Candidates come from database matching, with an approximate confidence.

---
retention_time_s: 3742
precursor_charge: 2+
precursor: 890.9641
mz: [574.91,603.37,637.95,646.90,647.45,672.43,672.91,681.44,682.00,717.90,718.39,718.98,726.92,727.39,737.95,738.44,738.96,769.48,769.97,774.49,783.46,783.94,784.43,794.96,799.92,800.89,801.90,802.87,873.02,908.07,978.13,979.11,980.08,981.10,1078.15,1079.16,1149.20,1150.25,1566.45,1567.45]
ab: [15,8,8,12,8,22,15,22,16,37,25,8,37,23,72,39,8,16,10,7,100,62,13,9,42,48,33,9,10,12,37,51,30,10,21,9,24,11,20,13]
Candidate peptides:
1. [+229.1629]-AHNQDLGLAGSC[+57.0215]LPV (near certain, 99%)
Chemical formula: C73[13C]4H126N21[15N]O24S; Theoretical neutral mass: 1779.9141 Da; Matched intensity: 22%; Measured neutral mass: 1779.914 Da
Identified fragments: 574.91 -> y5, 873.02 -> y9, 794.96 -> b5, 908.07 -> b6, 1078.15 -> b8, 1149.20 -> b9, 1566.45 -> b13, 783.94 -> b13^2+, 774.49 -> b13-H2O^2+, 1079.16 -> b8 isotope, 1150.25 -> b9 isotope, 1567.45 -> b13 isotope

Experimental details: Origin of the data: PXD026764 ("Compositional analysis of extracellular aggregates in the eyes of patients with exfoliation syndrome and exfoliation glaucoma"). The sample material stems from Homo sapiens. Lens capsule and aqueous humor from cataract surgery patients with exfoliation syndrome or exfoliation glaucoma were compared with cataract controls using TMT proteomics. The aim was to define the composition of exfoliation material and find biomarkers. Conditions of this sample: material: lens capsule; fraction: 21% acetonitrile elution step. Protease used: trypsin. Mass spectrometer Orbitrap Fusion, fragmentation CID. Fragments were measured at unit resolution, so match them within 0.5 m/z.